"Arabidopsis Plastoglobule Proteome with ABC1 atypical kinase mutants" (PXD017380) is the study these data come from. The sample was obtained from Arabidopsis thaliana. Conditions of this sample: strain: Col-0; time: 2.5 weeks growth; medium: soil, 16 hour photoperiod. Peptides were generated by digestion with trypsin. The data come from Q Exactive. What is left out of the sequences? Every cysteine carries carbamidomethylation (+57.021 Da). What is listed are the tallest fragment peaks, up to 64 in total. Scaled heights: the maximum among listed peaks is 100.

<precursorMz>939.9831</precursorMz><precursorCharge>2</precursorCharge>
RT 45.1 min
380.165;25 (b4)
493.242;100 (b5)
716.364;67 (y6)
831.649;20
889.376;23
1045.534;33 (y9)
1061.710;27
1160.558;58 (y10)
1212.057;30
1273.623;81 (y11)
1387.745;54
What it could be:
* [Gln->pyro-Glu]-QGPNILLDDTLPTEVDR - good, 90%
Error: +7.8 ppm; Intensity explained: 70%; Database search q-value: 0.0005